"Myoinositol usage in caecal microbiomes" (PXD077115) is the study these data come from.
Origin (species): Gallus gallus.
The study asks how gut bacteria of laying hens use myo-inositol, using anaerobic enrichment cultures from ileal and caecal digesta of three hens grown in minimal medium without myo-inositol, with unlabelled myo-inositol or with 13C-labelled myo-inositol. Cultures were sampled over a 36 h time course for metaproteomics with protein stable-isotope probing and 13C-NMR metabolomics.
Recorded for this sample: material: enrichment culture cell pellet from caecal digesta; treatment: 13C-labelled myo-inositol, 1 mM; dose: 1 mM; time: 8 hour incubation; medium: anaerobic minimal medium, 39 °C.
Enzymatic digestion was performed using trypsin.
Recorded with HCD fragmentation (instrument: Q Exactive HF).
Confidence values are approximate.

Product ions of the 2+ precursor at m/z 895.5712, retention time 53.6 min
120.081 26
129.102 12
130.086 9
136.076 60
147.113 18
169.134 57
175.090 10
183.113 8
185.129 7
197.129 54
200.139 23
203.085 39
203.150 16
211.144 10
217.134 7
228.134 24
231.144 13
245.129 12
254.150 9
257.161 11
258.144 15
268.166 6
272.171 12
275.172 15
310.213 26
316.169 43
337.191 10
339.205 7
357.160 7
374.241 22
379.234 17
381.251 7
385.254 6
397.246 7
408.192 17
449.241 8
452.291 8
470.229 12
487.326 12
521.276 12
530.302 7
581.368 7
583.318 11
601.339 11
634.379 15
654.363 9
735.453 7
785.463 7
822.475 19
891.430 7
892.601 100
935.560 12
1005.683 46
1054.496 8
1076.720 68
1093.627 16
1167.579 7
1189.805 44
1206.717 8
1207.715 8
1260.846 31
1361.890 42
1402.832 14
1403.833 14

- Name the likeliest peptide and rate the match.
  MALLTALALPLLLALPR [very strong]

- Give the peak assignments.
  a2 175.090 | b2 203.085 | y2 272.171 | b3 316.169 | y3 385.254 | b5 530.302 | b6 601.339 | b8 785.463 | y8 892.601 | y9 1005.683 | y10 1076.720 | y11 1189.805 | y12 1260.846 | y13 1361.890

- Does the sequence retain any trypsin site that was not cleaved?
  The peptide contains none.

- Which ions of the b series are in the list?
  b2, b3, b5, b6 and b8.

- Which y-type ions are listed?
  y2, y3, y8, y9, y10, y11, y12 and y13.